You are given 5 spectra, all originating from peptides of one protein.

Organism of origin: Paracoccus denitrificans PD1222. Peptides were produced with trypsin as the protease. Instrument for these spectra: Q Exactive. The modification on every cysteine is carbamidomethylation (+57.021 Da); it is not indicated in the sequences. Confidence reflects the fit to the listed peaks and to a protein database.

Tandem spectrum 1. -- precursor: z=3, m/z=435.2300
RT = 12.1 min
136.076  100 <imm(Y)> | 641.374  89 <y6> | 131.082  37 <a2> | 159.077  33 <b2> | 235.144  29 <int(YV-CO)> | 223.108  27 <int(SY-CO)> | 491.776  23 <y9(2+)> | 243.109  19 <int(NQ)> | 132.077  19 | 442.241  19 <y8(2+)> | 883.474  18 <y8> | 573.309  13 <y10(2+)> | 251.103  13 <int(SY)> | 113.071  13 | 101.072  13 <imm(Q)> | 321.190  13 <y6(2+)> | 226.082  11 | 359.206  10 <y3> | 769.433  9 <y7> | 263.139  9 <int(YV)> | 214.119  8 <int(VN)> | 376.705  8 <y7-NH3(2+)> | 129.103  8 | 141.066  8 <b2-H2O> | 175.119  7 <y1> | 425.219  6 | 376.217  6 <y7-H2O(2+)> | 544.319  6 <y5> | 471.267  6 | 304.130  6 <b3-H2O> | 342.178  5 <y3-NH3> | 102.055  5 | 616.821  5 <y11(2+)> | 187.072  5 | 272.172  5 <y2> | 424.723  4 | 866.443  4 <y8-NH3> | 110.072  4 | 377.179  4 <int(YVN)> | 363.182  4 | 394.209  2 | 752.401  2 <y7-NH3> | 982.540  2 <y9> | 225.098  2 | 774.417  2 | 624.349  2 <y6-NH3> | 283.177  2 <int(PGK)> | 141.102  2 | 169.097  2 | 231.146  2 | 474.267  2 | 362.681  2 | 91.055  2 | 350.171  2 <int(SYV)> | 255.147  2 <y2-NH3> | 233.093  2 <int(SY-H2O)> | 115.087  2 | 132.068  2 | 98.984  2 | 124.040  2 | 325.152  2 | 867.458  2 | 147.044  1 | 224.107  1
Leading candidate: ASYVNQPGKSPR
Probability correct: 99%
Lower-ranked matches: -

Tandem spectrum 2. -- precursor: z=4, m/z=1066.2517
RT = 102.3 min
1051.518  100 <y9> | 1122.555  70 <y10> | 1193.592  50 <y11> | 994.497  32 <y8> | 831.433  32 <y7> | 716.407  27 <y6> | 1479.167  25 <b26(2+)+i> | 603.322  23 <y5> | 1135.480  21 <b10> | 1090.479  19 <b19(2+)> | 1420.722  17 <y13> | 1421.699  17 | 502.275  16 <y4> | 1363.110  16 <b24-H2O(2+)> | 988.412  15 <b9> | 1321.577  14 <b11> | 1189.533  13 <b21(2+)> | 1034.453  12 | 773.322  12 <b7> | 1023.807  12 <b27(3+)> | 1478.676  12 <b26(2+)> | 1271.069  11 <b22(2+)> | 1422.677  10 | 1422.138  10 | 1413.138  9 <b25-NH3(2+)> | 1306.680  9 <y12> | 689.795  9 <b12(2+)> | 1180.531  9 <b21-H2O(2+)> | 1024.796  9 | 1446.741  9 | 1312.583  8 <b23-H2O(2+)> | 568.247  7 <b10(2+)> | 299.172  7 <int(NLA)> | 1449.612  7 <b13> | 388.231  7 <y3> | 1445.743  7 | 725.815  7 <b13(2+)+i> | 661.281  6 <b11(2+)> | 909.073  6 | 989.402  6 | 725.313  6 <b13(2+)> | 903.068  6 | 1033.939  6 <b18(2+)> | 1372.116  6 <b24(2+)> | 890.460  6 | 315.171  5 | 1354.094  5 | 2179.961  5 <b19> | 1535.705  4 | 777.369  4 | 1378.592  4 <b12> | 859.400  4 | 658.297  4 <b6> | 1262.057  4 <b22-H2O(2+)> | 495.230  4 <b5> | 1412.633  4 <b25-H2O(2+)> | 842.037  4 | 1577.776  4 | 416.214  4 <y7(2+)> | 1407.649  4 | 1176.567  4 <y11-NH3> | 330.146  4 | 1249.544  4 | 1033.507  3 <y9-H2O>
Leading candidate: HVSGNYDSQFWGAYSTEHLPTYTTVNLAAGYDLTNNVR
Probability correct: 99%
Lower-ranked matches: -

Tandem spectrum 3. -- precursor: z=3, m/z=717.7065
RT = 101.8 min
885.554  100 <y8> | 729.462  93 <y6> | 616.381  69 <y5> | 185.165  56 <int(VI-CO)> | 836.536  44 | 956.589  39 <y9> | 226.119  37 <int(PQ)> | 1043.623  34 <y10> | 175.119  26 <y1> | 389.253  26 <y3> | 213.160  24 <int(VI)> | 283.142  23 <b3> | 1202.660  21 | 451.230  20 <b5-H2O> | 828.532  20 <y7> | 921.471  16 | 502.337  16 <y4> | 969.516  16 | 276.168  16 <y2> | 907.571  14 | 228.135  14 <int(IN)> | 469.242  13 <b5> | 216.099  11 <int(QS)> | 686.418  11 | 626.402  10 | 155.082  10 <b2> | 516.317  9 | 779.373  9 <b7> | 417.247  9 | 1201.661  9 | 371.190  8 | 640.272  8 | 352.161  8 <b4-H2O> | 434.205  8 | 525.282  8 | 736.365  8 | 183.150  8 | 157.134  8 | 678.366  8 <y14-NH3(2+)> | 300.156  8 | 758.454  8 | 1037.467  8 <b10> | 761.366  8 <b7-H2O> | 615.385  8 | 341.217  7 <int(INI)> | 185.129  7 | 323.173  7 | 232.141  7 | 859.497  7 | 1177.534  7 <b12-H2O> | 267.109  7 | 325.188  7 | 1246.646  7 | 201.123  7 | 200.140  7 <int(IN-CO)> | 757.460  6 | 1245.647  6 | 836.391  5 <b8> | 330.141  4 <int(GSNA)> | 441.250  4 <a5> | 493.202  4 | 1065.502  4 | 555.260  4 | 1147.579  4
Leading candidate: GPQSVFYGSNASAGVINIITR
Probability correct: 90%
Lower-ranked matches: -

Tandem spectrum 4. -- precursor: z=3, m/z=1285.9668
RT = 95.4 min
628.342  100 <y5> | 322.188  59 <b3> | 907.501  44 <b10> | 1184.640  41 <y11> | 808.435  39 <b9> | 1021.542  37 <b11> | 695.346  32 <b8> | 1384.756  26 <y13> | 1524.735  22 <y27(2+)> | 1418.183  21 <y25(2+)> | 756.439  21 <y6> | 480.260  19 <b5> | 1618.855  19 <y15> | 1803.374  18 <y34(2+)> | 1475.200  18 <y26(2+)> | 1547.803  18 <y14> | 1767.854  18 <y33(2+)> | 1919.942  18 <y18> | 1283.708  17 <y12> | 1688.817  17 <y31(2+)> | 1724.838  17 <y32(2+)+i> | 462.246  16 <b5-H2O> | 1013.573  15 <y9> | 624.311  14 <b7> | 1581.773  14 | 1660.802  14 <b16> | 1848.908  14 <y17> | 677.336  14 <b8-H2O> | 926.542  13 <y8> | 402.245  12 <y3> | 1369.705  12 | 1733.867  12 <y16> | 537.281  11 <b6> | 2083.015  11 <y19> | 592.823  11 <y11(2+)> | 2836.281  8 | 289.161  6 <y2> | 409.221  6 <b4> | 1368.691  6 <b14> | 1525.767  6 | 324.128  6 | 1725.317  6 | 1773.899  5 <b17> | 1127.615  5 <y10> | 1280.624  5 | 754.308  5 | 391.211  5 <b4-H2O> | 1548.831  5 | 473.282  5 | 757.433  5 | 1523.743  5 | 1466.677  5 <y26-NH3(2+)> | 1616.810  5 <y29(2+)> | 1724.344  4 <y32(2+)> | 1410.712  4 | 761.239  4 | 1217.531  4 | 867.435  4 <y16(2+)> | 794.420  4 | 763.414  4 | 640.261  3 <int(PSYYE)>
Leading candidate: LHASAGSALVNPSYYELYADDAYTVGNSGLKPEINR
Probability correct: 99%
Lower-ranked matches: -

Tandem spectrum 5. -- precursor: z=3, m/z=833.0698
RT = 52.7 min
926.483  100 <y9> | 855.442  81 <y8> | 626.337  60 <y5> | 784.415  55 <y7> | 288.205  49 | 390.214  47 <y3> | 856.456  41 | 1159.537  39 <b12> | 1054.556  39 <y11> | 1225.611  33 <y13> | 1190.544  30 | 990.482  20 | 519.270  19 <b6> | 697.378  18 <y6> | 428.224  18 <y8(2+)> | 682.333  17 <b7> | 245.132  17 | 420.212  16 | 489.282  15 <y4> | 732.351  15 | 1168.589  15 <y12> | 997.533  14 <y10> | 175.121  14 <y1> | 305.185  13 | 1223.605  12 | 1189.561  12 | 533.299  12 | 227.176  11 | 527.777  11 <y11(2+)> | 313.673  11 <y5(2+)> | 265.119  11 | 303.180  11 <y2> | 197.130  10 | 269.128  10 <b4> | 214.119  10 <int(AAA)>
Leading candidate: GGPGLHYGGSFELGNGAAASAHVSQR
Probability correct: 99%
Lower-ranked matches: -

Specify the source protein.
TonB-dependent receptor (Pden_1368, A1B1S5).

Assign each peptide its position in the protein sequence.
GPQSVFYGSNASAGVINIITR (135-155), GGPGLHYGGSFELGNGAAASAHVSQR (157-182), LHASAGSALVNPSYYELYADDAYTVGNSGLKPEINR (405-440), ASYVNQPGKSPR (482-493), HVSGNYDSQFWGAYSTEHLPTYTTVNLAAGYDLTNNVR (556-593).

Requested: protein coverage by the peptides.
133 of 627 residues covered (21%).